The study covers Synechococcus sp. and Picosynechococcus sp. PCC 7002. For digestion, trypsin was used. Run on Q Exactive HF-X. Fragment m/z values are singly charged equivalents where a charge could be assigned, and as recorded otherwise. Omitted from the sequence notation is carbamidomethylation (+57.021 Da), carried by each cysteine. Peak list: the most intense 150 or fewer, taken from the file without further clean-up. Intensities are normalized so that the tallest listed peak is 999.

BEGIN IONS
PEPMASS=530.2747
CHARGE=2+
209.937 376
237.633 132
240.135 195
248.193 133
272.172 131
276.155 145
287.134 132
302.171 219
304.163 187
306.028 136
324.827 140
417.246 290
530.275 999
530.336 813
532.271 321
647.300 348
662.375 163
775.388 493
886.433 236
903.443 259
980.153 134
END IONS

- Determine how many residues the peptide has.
  Residues: 9.

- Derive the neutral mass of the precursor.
  1058.535 Da, where the mass equals 2 times (m/z − 1.00728).

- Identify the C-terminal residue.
  Arginine, written R.

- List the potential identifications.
  1) GVQKDDIER | 99%

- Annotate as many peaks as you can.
  * 287.134 = y2-NH3
* 304.163 = y2
* 417.246 = y3
* 530.275 = precursor(2+)
* 532.271 = y4
* 647.300 = y5
* 775.388 = y6
* 886.433 = y7-NH3
* 903.443 = y7

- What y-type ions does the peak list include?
  y2, y3, y4, y5, y6 and y7.